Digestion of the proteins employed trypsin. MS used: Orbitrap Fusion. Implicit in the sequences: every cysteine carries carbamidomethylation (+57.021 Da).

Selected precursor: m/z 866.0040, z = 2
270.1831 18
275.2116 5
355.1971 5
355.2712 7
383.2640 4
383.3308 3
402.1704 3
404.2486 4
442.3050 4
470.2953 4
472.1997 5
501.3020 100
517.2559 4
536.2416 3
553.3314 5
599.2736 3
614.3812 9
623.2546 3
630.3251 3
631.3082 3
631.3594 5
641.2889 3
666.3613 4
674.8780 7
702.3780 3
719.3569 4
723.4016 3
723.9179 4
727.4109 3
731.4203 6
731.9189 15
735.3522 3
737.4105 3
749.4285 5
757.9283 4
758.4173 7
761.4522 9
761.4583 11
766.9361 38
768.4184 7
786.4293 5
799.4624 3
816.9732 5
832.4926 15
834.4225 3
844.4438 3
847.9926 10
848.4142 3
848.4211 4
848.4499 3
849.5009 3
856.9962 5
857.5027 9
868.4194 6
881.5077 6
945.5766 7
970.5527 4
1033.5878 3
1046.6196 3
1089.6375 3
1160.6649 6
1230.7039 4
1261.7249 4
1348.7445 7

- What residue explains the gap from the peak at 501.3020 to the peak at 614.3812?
  A gap of 113.0792 fits leucine or isoleucine (L/I), residue mass 113.0841.

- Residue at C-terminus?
  K, lysine.

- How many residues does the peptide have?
  A total of 16 residues.

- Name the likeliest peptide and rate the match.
    VVALSTNTLAFIPEKK [firm]

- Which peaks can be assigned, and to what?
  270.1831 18 b_3
275.2116 5 y_2
355.1971 5 PEK internal
355.2712 7 a_4
383.2640 4 b_4
383.3308 3 none
402.1704 3 none
404.2486 4 y_3
442.3050 4 a_5
470.2953 4 b_5
472.1997 5 none
501.3020 100 y_4
517.2559 4 none
536.2416 3 none
553.3314 5 b_6-H2O
599.2736 3 none
614.3812 9 y_5
623.2546 3 none
630.3251 3 none
631.3082 3 none
631.3594 5 y_11²⁺
641.2889 3 none
666.3613 4 y_12-NH3²⁺
674.8780 7 y_12²⁺
702.3780 3 none
719.3569 4 none
723.4016 3 none
723.9179 4 none
727.4109 3 none
731.4203 6 y_13²⁺
731.9189 15 none
735.3522 3 none
737.4105 3 none
749.4285 5 none
757.9283 4 y_14-H2O²⁺
758.4173 7 y_14-NH3²⁺
761.4522 9 none
761.4583 11 y_6
766.9361 38 y_14²⁺
768.4184 7 b_8-H2O
786.4293 5 b_8
799.4624 3 none
816.9732 5 none
832.4926 15 y_7
834.4225 3 none
844.4438 3 none
847.9926 10 none
848.4142 3 none
848.4211 4 none
848.4499 3 none
849.5009 3 none
856.9962 5 p-H2O²⁺
857.5027 9 p-NH3²⁺
868.4194 6 none
881.5077 6 b_9-H2O
945.5766 7 y_8
970.5527 4 b_10
1033.5878 3 none
1046.6196 3 y_9
1089.6375 3 none
1160.6649 6 y_10
1230.7039 4 b_12
1261.7249 4 y_11
1348.7445 7 y_12